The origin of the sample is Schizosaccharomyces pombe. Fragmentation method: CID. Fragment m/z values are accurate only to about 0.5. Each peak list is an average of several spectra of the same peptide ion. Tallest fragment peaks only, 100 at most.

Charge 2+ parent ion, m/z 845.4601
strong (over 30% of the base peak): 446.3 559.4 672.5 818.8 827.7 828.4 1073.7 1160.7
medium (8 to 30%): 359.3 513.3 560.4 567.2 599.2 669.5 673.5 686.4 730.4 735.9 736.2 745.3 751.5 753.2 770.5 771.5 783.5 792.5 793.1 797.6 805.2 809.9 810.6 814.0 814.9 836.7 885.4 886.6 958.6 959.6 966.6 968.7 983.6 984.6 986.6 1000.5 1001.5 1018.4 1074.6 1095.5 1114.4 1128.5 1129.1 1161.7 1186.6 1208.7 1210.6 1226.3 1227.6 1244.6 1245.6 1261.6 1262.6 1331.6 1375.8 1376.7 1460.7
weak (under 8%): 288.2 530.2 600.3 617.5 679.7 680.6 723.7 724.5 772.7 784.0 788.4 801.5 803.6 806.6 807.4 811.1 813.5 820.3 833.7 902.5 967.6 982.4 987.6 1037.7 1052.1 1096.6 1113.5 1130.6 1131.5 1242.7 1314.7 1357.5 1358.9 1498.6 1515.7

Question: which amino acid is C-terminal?
It is arginine (R).

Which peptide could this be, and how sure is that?
SNLNTSSTNVLLSALR
Confidence in the match: secure

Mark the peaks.
446.3: y4
672.5: y6
1160.7: y11
559.4: y5
1073.7: y10
1261.6: y12
986.6: y9
1227.6: b12-NH3
1244.6: b12
1375.8: y13
1161.7: y11 iso1
836.7: parent-H2O(2+)
673.5: y6 iso1
1018.4: b10
1074.6: y10 iso1
1262.6: y12 iso1
1001.5: b10-NH3
359.3: y3
1000.5: b10-H2O
771.5: y7
1331.6: b13
560.4: y5 iso1
513.3: b5-NH3
1376.7: y13 iso1
1245.6: b12 iso1
686.4: b7-H2O
1314.7: b13-NH3
288.2: y2
1131.5: b11
987.6: y9 iso1
788.4: b8-NH3
530.2: b5
1113.5: b11-H2O
1515.7: b15
902.5: b9-NH3

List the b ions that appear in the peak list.
b5, b10, b11, b12, b13 and b15.

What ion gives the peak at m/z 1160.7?
The peak at m/z 1160.7 is y11: the last 11 residues (SSTNVLLSALR), charge 1+.

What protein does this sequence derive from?
Pof6 interactor protein 1 (sip1, O42998), residues 181 to 196.

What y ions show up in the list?
y2, y3, y4, y5, y6, y7, y9, y10, y11, y12 and y13.